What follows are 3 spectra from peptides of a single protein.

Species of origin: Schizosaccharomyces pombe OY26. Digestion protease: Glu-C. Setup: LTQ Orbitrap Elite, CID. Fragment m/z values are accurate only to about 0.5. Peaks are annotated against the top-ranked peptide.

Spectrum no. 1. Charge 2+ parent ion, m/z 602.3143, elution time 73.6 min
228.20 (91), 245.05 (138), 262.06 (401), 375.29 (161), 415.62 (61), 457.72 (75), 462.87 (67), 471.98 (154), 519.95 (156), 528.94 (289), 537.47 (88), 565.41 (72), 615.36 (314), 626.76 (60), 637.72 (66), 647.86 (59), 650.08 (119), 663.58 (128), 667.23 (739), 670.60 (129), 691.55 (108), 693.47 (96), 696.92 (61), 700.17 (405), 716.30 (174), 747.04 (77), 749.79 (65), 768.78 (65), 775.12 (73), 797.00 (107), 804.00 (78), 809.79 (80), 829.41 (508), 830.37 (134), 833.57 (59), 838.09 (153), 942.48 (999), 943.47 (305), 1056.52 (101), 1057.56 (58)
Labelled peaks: 942.48: b8; 829.41: b7; 262.06: y2; 615.36: b5; 943.47: b8 M+1; 528.94: b9^2; 716.30: b6; 375.29: y3; 471.98: b8^2; 245.05: y2-NH3; 830.37: b7 M+1; 1056.52: b9; 1057.56: b9 M+1
Shortlist:
  SERIETLINE 99%

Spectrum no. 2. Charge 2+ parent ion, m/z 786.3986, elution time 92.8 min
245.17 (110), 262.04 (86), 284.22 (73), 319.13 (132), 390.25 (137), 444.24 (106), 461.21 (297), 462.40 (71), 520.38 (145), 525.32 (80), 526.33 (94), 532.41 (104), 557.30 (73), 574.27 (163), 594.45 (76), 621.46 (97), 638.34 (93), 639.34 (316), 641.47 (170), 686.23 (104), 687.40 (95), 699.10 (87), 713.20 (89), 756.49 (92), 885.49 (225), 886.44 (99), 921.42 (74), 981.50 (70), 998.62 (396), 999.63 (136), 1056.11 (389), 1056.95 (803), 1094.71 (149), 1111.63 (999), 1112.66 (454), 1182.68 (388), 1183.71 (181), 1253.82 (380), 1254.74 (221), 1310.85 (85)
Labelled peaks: 1111.63: b10; 1112.66: b10 M+1; 998.62: b9; 1182.68: b11; 1253.82: b12; 461.21: y5; 885.49: b8; 1254.74: b12 M+1; 1183.71: b11 M+1; 641.47: b6; 574.27: y6; 1094.71: b10-NH3; 390.25: y4; 999.63: b9 M+1; 319.13: y3; 245.17: y2-NH3; 444.24: y5-NH3; 886.44: b8 M+1; 687.40: y7; 756.49: b7; 713.20: b14^2; 262.04: y2; 1310.85: b13; 557.30: y6-NH3; 462.40: y5 M+1; 981.50: b9-NH3
Shortlist:
  LNGKDIDELIAAGNE 99%

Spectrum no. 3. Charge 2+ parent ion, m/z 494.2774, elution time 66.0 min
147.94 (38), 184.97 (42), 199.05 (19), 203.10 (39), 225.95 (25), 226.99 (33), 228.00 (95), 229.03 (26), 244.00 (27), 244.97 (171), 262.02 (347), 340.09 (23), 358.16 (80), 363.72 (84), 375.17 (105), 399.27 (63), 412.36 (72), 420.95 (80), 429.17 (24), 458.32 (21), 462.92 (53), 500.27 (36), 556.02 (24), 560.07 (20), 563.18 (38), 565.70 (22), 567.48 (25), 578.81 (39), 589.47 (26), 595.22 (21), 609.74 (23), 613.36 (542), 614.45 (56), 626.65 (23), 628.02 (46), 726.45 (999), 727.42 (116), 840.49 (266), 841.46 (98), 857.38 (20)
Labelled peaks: 726.45: b6; 613.36: b5; 262.02: y2; 840.49: b7; 244.97: y2-NH3; 727.42: b6 M+1; 375.17: y3; 841.46: b7 M+1; 363.72: b6^2; 358.16: y3-NH3; 399.27: b3; 614.45: b5 M+1; 147.94: y1; 500.27: b4; 244.00: y2-H2O
Shortlist:
  RIETLINE 99%

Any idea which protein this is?
Large ribosomal subunit protein P2A (rpp201, P08094).

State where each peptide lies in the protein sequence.
SERIETLINE (36-45), RIETLINE (38-45), LNGKDIDELIAAGNE (46-60).

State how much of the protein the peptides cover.
Residues covered: 25; residues in the protein: 110; coverage: 23%.